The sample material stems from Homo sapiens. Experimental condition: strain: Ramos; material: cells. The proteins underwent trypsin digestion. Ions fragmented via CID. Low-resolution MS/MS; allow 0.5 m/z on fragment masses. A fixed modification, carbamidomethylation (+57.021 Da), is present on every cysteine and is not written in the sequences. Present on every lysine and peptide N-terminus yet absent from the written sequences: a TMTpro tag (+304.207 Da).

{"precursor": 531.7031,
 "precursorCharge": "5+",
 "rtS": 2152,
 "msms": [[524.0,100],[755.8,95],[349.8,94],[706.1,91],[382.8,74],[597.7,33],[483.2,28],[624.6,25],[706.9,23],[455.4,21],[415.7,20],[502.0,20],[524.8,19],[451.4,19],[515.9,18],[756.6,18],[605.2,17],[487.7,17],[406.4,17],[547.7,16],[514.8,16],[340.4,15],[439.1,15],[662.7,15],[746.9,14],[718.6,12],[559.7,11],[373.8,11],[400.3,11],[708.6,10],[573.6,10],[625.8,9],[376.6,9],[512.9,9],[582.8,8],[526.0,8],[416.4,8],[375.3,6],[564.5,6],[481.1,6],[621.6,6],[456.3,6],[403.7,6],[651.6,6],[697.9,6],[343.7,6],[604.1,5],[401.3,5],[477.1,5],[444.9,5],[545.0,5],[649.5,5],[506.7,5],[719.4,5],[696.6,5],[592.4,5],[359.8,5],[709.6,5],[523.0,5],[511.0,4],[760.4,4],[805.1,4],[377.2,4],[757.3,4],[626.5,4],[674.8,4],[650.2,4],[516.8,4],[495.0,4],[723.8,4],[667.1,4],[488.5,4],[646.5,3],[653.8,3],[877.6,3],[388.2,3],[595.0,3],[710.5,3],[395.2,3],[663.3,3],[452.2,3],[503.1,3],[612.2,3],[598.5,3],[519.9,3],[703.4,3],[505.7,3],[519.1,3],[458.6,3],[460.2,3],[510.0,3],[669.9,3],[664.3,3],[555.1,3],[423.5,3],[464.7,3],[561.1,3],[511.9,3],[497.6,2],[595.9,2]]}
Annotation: 451.4 y1 | 452.2 y1 13C | 455.4 b3^2 | 483.2 b8^3 | 524.0 b4^2 | 573.6 b5^2 | 582.8 y13^3 | 605.2 y8^2 | 706.1 y10^2 | 708.6 y4 | 709.6 y4 13C | 755.8 y11^2
Putative IDs:
  GKDHVVSDFSEHGSLK	highly likely, 95%
PTMs: only the fixed ones; Backbone bonds with an ion: 7 of 15; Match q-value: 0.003; Protein: Delta-1-pyrroline-5-carboxylate synthase (ALDH18A1, P54886); Observed mass: 2653.479 Da